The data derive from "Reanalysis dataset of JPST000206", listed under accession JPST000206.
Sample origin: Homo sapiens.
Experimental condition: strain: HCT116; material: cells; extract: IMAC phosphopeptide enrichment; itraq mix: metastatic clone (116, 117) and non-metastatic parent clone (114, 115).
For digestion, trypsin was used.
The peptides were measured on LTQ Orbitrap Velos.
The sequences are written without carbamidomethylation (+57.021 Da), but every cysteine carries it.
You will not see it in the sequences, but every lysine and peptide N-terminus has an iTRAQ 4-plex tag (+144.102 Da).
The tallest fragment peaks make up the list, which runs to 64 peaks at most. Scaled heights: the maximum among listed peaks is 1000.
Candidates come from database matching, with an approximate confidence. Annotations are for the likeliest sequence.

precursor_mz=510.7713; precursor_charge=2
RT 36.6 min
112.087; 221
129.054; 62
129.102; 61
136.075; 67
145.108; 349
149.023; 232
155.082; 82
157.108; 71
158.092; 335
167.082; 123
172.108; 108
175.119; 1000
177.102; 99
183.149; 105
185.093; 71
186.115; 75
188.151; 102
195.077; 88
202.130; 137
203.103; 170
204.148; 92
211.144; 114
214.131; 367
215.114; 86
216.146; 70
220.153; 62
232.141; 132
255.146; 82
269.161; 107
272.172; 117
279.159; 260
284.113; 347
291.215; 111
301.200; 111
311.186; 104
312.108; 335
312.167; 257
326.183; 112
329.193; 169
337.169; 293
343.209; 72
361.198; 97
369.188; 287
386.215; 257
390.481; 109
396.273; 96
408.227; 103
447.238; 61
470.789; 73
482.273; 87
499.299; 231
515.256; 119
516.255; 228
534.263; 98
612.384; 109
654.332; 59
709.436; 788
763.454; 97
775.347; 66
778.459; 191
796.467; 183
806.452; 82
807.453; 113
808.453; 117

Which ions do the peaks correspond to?
y1 (175.119); y7 (709.436); y2-H2O (214.131); whole tag (145.108); a1 (284.113); y1-NH3 (158.092); b1 (312.108); y4-NH3 (369.188); y3-NH3 (312.167); y4 (386.215); y5 (499.299); Imm-R-NH3 (112.087); y3 (329.193); y2 (232.141); int(PL) (211.144); y6 (612.384); int(PL-CO) (183.149); b2-H3PO4 (311.186); y5-NH3 (482.273); y2-NH3 (215.114); int(GP) (155.082); y1-H2O (157.108)

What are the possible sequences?
S(ph)PLLGPGR (0.99)

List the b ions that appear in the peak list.
b1.